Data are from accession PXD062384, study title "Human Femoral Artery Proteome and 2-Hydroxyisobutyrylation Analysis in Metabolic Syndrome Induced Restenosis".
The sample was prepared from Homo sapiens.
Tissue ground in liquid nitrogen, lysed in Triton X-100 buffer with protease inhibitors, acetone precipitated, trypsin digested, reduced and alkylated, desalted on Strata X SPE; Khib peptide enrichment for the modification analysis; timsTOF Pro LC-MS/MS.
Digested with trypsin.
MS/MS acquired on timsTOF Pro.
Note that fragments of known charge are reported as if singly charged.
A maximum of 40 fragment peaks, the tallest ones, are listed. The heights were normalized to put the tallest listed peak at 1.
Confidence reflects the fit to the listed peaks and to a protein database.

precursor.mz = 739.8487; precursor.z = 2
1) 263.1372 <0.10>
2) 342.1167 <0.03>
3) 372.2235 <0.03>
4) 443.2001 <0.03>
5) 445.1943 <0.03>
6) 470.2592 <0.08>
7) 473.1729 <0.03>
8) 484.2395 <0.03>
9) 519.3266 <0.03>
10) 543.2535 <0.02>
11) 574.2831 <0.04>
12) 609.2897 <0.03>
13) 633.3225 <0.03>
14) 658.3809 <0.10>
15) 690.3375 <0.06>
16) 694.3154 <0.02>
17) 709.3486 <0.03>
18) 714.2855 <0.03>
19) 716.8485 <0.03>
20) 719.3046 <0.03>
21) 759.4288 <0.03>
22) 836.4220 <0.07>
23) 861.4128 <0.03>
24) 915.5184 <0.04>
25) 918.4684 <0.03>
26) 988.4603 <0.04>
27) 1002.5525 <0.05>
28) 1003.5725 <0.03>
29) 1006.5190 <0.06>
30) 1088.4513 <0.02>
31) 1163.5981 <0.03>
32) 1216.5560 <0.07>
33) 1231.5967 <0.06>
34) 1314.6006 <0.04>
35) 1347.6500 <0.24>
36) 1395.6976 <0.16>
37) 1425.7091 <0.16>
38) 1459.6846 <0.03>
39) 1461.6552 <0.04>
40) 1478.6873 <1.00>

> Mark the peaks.
263.1372 is y(2), 519.3266 is y(4), 836.4220 is y(7), 1006.5190 is y(9), 1347.6500 is y(12), 473.1729 is b(4), 1088.4513 is b(10), 1216.5560 is b(11), 1478.6873 is p, 372.2235 is DKK internal

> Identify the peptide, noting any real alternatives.
MPEDGLSDDKKPF - secure

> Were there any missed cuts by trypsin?
1; cleavage was missed after K10.

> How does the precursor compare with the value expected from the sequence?
Calculated m/z 739.8452 implies an error of +4.7 ppm.